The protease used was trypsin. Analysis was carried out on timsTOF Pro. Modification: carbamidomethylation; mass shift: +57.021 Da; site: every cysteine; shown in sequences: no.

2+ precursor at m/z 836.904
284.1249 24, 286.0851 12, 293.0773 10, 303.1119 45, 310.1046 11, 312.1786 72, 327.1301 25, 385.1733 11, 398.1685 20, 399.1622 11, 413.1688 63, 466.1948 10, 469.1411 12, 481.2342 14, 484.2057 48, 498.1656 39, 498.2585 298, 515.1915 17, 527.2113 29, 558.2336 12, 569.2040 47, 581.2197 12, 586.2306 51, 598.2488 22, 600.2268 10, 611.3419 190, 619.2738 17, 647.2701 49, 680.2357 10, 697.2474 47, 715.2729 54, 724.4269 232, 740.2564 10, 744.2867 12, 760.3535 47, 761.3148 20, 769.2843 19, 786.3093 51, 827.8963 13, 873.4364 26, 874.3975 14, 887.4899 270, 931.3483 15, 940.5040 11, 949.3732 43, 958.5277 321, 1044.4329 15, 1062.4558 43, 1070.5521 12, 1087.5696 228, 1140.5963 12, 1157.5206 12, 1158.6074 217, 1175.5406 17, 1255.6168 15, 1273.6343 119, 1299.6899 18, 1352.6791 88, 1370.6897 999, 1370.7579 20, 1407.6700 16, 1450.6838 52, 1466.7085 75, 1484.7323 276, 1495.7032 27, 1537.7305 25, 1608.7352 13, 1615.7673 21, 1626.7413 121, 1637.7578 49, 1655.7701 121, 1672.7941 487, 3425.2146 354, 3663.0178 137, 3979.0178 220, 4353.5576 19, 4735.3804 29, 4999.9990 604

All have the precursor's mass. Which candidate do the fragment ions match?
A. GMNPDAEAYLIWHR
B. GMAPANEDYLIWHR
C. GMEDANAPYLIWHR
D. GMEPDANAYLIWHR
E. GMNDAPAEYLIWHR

Candidate A: GMNPDAEAYLIWHR.

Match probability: 99%
What each peak is: y2 at 312.1786, y3 at 498.2585, y4 at 611.3419, y5 at 724.4269, y6 at 887.4899, y7 at 958.5277, y8 at 1087.5696, y9 at 1158.6074, y10 at 1273.6343, y11 at 1370.6897, y12 at 1484.7323, y13 at 1615.7673, b3 at 303.1119, b5 at 515.1915, b6 at 586.2306, b7 at 715.2729, b8 at 786.3093, b9 at 949.3732, b10 at 1062.4558, b11 at 1175.5406, y3-NH3 at 481.2342, y8-NH3 at 1070.5521, y9-H2O at 1140.5963, y10-H2O at 1255.6168, y11-H2O at 1352.6791, y12-H2O at 1466.7085, b3-NH3 at 286.0851, b5-NH3 at 498.1656, b6-NH3 at 569.2040, b8-NH3 at 769.2843, b11-H2O at 1157.5206, a6 at 558.2336, parent-H2O^2 at 827.8963, parent at 1672.7941, internal-PDA at 284.1249, internal-NPD at 327.1301, internal-NPDA at 398.1685, internal-PDAE at 413.1688, internal-PDAEA at 484.2057, internal-PDAEAY at 647.2701